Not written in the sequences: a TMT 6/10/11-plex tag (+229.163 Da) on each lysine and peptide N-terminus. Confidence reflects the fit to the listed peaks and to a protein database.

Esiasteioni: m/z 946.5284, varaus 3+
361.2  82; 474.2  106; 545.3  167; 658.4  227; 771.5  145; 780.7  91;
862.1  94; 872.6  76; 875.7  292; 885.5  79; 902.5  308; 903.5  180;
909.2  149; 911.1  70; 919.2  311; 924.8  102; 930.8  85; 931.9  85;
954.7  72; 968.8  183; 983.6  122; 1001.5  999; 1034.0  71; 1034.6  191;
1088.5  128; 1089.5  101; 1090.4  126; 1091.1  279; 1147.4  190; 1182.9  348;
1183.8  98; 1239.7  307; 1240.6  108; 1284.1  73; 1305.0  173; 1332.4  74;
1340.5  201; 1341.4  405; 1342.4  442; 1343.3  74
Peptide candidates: {"MIAILTENYGGKWPFWLSPR": "near certain, 99%"}
Chemical formula: C130[13C]8H207N29[15N]2O31S; Calculated monoisotopic mass: 2836.5504 Da; Explained intensity: 62%; Protein: Threonine--tRNA ligase 1, cytoplasmic (TARS1, P26639); Protein positions: 600-619; Organism: Homo sapiens; Measured neutral mass: 2836.563 Da; Order not shown by the fragments: G10-K12, P14-S18
Marked peaks: 1001.5 b7 | 1182.9 y18^2 | 919.2 y13^2 | 902.5 y7 | 875.7 b12^2 | 658.4 y5 or b4 | 1147.4 y17^2 | 968.8 b13^2 | 903.5 y7 iso1 | 545.3 b3 | 771.5 b5 | 1088.5 y8 | 1090.4 y16^2 or b15^2 | 983.6 y14^2 or b7-H2O | 474.2 b2 | 1089.5 y8 iso1 | 862.1 y12^2 | 780.7 y11^2 | 361.2 b1 | 885.5 y7-NH3 | 872.6 b6 | 1332.4 b19^2 | 1284.1 b18^2 | 1034.0 y15^2

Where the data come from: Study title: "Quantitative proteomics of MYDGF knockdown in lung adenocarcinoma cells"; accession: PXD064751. The sample was obtained from Homo sapiens. The peptides come from proteins digested with trypsin. Spectra were acquired by CID fragmentation; the instrument was Orbitrap Fusion Lumos. Fragment m/z values are accurate only to about 0.5.